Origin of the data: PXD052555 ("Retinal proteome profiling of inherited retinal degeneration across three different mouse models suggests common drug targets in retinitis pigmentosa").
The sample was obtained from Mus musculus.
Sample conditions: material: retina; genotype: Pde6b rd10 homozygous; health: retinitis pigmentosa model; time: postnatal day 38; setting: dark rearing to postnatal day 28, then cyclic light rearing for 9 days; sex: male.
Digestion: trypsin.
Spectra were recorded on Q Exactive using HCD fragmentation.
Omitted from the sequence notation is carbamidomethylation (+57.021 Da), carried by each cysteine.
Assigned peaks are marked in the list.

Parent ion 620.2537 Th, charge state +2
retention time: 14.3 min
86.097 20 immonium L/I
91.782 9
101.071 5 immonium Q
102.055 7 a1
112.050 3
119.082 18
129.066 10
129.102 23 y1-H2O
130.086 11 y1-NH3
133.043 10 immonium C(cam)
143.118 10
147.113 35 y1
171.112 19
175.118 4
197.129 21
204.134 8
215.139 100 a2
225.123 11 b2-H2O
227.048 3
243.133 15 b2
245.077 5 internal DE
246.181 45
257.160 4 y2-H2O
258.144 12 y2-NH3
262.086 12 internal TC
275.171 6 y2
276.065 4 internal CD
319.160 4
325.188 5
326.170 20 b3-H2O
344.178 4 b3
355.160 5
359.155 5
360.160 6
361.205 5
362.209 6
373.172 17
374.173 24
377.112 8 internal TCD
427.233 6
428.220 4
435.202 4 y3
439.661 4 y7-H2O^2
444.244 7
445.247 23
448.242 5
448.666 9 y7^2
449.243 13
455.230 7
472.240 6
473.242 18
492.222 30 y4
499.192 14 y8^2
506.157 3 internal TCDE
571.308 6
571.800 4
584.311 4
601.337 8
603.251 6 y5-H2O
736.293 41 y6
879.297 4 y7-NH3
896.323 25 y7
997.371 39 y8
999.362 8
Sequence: EITCDEGCQK (99%)
Mods: only the fixed ones; Monoisotopic mass: 1238.4907 Da; Explained intensity: 59%; Bond coverage: 7 of 9; Precursor neutral mass: 1238.493 Da; Order taken from the database: E1-I2, D5-E6